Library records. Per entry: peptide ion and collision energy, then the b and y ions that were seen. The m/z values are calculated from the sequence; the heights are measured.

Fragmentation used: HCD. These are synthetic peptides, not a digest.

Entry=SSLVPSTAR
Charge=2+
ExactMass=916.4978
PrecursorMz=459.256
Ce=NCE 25
175.07;3 (b2) / 175.12;1 (y1) / 266.15;10 (y5^2) / 288.16;29 (b3) / 315.68;1 (y6^2) /
387.22;11 (b4) / 434.24;1 (y4) / 531.29;100 (y5) / 630.36;12 (y6) / 743.44;6 (y7)
END

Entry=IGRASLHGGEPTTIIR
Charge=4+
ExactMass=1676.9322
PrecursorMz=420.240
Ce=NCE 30
144.61;1 (y2^2) / 171.11;3 (b2) / 175.12;13 (y1) / 201.15;3 (y3^2) / 243.15;1 (b5^2) /
251.67;3 (y4^2) / 283.83;1 (b9^3) / 288.20;39 (y2) / 326.84;2 (b10^3) / 327.21;1 (b3) /
350.72;1 (y6^2) / 359.19;1 (b11^3) / 368.22;14 (b7^2) / 392.88;3 (b12^3) / 396.73;8 (b8^2) /
398.25;1 (b4) / 401.29;36 (y3) / 425.24;17 (b9^2) / 485.28;4 (b5) / 489.76;100 (b10^2) /
501.95;1 (b15^3) / 502.33;43 (y4) / 522.29;1 (y15^3) / 538.29;11 (b11^2) / 588.81;2 (b12^2) /
598.37;11 (b6) / 603.38;3 (y5) / 639.33;1 (b13^2) / 735.43;4 (b7) / 792.45;1 (b8) /
849.47;1 (b9) / 978.51;3 (b10)
END

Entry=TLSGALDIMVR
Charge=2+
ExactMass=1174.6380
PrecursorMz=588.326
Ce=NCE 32
175.12;6 (y1) / 215.14;29 (b2) / 274.19;2 (y2) / 302.17;4 (b3) / 359.19;1 (b4) /
373.72;1 (y6^2) / 405.23;6 (y3) / 409.23;1 (y7^2) / 430.23;1 (b5) / 481.26;1 (y9^2) /
518.31;17 (y4) / 537.80;1 (y10^2) / 633.34;19 (y5) / 658.34;1 (b7) / 746.42;18 (y6) /
817.46;7 (y7) / 874.48;20 (y8) / 961.51;100 (y9) / 1074.60;1 (y10)
END

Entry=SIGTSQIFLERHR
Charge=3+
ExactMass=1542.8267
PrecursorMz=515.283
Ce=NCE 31
175.12;5 (y1) / 201.12;7 (b2) / 258.14;2 (b3) / 312.18;1 (y2) / 355.71;1 (y5^2) /
359.19;1 (b4) / 429.24;1 (y6^2) / 468.28;1 (y3) / 485.78;1 (y7^2) / 593.33;5 (y9^2) /
597.32;1 (y4) / 643.85;5 (y10^2) / 672.36;100 (y11^2) / 687.37;1 (b7) / 710.41;1 (y5) /
728.90;1 (y12^2) / 857.47;1 (y6)
END

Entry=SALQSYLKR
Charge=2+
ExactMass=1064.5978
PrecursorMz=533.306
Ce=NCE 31
159.08;23 (b2) / 175.12;18 (y1) / 272.16;17 (b3) / 303.21;7 (y2) / 333.70;1 (y5^2) /
397.73;12 (y6^2) / 400.22;3 (b4) / 416.30;10 (y3) / 454.27;47 (y7^2) / 487.25;2 (b5) /
489.79;14 (y8^2) / 579.36;20 (y4) / 666.39;100 (y5) / 794.45;80 (y6) / 891.49;2 (b8) /
907.54;29 (y7)
END

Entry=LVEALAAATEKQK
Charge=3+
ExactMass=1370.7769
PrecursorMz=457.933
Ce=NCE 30
147.11;15 (y1) / 213.16;52 (b2) / 275.17;8 (y2) / 317.18;6 (y5^2) / 342.20;5 (b3) /
352.70;7 (y6^2) / 388.22;19 (y7^2) / 403.27;22 (y3) / 413.24;6 (b4) / 423.74;35 (y8^2) /
480.28;41 (y9^2) / 515.80;26 (y10^2) / 532.31;14 (y4) / 580.32;57 (y11^2) / 629.85;17 (y12^2) /
633.36;43 (y5) / 704.39;65 (y6) / 775.43;100 (y7) / 846.47;96 (y8) / 959.55;21 (y9) /
1030.59;11 (y10)
END

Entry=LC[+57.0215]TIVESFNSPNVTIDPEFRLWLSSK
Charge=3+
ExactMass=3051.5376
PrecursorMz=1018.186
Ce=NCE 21
274.12;67 (b2) / 375.17;64 (b3) / 488.25;44 (b4) / 587.32;33 (b5) / 631.85;34 (y10^2) /
689.36;18 (y11^2) / 716.36;30 (b6) / 796.43;15 (y13^2) / 803.40;13 (b7) / 950.47;10 (b8) /
951.51;42 (y16^2) / 995.03;24 (y17^2) / 1052.05;61 (y18^2) / 1125.58;28 (y19^2) / 1233.62;100 (y21^2) /
1262.69;30 (y10) / 1283.15;72 (y22^2) / 1339.69;18 (y23^2) / 1390.22;20 (y24^2)
END

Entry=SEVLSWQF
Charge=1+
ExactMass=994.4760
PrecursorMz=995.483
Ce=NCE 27
166.09;2 (y1) / 217.08;31 (b2) / 294.14;55 (y2) / 316.15;100 (b3) / 429.23;35 (b4) /
480.22;41 (y3) / 516.27;39 (b5) / 567.26;17 (y4) / 680.34;12 (y5) / 702.35;16 (b6) /
779.41;5 (y6) / 830.40;11 (b7)
END

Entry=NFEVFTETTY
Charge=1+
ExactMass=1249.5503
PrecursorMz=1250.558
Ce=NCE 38
182.08;4 (y1) / 262.12;87 (b2) / 283.13;4 (y2) / 391.16;100 (b3) / 490.23;8 (b4)
END

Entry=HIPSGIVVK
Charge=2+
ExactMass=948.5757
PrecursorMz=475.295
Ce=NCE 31
147.11;17 (y1) / 246.18;5 (y2) / 251.15;63 (b2) / 345.25;11 (y3) / 350.22;3 (y7^2) /
492.26;2 (b5) / 515.36;3 (y5) / 602.39;2 (y6) / 605.34;6 (b6) / 699.44;100 (y7) /
704.41;6 (b7) / 812.52;4 (y8)
END

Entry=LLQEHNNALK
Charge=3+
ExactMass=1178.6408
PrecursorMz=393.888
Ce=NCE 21
147.11;7 (y1) / 227.18;12 (b2) / 260.20;2 (y2) / 311.17;1 (b5^2) / 331.23;1 (y3) /
348.69;6 (y6^2) / 355.23;1 (b3) / 413.21;6 (y7^2) / 425.21;1 (b7^2) / 445.28;2 (y4) /
460.73;3 (b8^2) / 477.24;45 (y8^2) / 517.27;1 (b9^2) / 533.79;100 (y9^2) / 559.32;5 (y5) /
696.38;6 (y6) / 825.42;7 (y7) / 920.46;3 (b8)
END

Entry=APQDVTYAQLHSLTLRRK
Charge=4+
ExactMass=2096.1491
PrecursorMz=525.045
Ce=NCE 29
147.11;14 (y1) / 169.10;34 (b2) / 297.16;7 (b3) / 337.55;13 (y8^3) / 375.24;9 (y9^3) /
393.77;2 (y6^2) / 412.18;11 (b4) / 417.93;5 (y10^3) / 437.29;26 (y7^2) / 441.61;27 (y11^3) /
495.96;62 (y12^3) / 505.81;100 (y8^2) / 511.25;12 (b5) / 529.64;70 (y13^3) / 562.36;80 (y9^2) /
562.67;17 (y14^3) / 601.01;36 (y15^3) / 612.30;11 (b6) / 626.39;78 (y10^2) / 643.69;24 (y16^3) /
661.90;86 (y11^2) / 676.04;21 (y17^3) / 743.44;90 (y12^2) / 775.36;9 (b7) / 793.96;61 (y13^2) /
843.49;15 (y14^2) / 846.40;4 (b8) / 901.01;11 (y15^2) / 965.04;2 (y16^2) / 974.46;4 (b9)
END

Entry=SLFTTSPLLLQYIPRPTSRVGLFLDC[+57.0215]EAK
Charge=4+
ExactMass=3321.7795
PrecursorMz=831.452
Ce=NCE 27
147.11;6 (y1) / 201.12;41 (b2) / 218.15;7 (y2) / 254.12;2 (y4^2) / 348.19;18 (b3) /
449.24;10 (b4) / 507.22;6 (y4) / 550.29;3 (b5) / 615.99;3 (y16^3) / 637.32;4 (b6) /
654.34;2 (y11^2) / 748.38;5 (y13^2) / 750.73;3 (y19^3) / 788.42;9 (y20^3) / 826.12;20 (y21^3) /
896.16;100 (y23^3) / 923.49;5 (y16^2) / 925.17;47 (y24^3) / 958.86;38 (y25^3) / 960.54;6 (b9) /
992.54;38 (y26^3) / 992.87;77 (b26^3) / 1035.89;4 (b27^3) / 1041.56;24 (y27^3) / 1061.56;4 (y18^2) /
1343.74;5 (y23^2)
END